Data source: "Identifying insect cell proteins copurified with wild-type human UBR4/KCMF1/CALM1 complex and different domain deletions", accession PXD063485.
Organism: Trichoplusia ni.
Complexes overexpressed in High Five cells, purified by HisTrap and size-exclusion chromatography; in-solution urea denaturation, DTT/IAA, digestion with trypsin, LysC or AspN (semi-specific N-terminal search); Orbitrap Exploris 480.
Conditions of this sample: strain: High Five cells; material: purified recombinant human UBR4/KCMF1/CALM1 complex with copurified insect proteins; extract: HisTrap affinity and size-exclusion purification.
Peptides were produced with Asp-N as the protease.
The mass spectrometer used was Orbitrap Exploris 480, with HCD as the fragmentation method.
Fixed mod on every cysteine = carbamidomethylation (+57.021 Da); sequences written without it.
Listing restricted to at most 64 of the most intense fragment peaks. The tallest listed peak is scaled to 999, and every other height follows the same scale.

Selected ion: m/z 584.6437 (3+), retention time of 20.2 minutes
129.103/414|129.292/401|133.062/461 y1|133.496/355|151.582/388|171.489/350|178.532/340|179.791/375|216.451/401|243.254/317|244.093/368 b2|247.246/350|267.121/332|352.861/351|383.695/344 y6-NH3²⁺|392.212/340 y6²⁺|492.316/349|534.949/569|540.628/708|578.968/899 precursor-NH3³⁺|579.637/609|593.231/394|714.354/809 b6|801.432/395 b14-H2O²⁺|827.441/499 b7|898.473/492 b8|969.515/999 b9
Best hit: DQNRSILAAHKEKQN
P(correct): 90%
Monoisotopic mass: 1750.9074 Da
Order not shown by the fragments: D1-Q2, N3-I6, H10-Q14